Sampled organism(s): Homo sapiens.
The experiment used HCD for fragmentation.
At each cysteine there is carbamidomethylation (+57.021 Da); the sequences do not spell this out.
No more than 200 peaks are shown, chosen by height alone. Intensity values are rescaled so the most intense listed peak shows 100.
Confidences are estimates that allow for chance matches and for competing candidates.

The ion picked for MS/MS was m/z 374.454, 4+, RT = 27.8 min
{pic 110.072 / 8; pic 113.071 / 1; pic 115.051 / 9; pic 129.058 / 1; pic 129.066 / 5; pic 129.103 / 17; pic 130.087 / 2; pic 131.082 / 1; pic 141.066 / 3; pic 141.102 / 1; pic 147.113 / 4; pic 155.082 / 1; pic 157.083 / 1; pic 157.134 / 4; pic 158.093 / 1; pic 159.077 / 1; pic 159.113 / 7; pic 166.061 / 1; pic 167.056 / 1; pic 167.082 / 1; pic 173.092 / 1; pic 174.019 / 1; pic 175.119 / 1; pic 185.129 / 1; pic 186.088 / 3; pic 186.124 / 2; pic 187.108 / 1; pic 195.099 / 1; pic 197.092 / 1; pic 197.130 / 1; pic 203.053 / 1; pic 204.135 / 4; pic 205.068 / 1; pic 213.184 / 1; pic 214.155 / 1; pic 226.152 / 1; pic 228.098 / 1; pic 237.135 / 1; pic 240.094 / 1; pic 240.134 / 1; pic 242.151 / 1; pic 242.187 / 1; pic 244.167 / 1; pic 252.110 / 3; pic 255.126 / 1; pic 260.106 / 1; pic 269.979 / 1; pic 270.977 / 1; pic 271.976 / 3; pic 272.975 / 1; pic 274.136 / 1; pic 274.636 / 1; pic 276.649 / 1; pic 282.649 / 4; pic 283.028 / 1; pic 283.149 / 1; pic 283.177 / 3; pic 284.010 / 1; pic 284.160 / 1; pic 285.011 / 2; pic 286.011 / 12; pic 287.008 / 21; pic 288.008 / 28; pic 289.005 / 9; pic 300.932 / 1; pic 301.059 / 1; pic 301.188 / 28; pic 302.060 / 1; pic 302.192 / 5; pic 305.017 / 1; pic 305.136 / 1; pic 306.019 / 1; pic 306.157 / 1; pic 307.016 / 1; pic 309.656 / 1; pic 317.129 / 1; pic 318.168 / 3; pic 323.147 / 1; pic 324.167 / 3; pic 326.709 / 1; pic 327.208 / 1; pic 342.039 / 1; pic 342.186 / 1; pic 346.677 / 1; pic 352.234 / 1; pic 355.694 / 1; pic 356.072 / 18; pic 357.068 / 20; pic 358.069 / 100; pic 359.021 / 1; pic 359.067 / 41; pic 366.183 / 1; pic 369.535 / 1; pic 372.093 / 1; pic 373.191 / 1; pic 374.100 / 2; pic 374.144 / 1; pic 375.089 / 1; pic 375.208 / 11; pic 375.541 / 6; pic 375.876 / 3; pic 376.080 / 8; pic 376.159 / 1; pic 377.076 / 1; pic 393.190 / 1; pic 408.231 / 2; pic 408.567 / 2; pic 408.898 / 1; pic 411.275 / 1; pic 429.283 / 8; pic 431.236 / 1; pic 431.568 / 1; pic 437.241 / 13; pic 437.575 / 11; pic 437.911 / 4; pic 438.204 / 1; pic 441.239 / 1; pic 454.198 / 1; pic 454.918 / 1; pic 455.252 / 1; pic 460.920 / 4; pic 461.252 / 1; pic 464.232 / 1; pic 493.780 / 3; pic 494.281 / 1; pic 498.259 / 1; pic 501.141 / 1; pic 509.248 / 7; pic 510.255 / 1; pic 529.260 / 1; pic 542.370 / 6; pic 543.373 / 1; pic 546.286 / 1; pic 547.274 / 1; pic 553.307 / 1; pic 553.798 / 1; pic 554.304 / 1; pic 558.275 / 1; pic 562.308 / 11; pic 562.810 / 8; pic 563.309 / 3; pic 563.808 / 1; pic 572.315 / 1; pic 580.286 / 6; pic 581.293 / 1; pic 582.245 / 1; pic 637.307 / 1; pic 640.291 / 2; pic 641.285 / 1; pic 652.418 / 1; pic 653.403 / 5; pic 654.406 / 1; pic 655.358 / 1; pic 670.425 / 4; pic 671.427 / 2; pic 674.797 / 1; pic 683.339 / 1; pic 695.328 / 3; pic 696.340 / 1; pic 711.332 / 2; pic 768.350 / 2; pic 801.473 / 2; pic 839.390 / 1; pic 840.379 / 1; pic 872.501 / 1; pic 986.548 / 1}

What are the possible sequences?
GGASVHNAMQLKPGK (prob. 0.99)

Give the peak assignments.
imm. H	110.072
b_2	115.051
y_1-H2O	129.103
y_1-NH3	130.087
y_1	147.113
a_3	158.093
b_3	186.088
y_2-H2O	186.124
y_2-NH3	187.108
y_2	204.135
b_6++	255.126
y_3-H2O	283.177
y_3-NH3	284.160
y_3	301.188
y_3 13C	302.192
internal-SVH-H2O	306.157
internal-NAM	317.129
internal-HNA	323.147
internal-SVH	324.167
y_6-NH3++	327.208
internal-MQL	373.191
y_11+++	408.231
y_11+++ 13C	408.567
y_11+++ 13C2	408.898
y_4-H2O	411.275
y_4	429.283
y_12+++	437.241
y_12+++ 13C	437.575
y_12+++ 13C2	437.911
y_13+++	460.920
y_13+++ 13C	461.252
y_9++	493.780
y_9++ 13C	494.281
b_6	509.248
b_6 13C	510.255
y_5	542.370
y_5 13C	543.373
y_10-NH3++	553.798
y_10-NH3++ 13C	554.304
y_10++	562.308
y_10++ 13C	562.810
y_10++ 13C2	563.309
y_10++ 13C3	563.808
y_6-NH3	653.403
y_6-NH3 13C	654.406
y_12++	655.358
y_6	670.425
y_6 13C	671.427
y_7	801.473
y_8	872.501
y_9	986.548

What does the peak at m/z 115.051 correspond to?
Ion b_2 is the peak at m/z 115.051: the first 2 residues (GG), charge 1+.

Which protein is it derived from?
ADP-ribosylhydrolase ARH1 (ADPRH, P54922), residues 100 to 114.

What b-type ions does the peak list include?
b2, b3 and b6.

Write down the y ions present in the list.
y1, y2, y3, y4, y5, y6, y7, y8, y9, y10, y11, y12 and y13.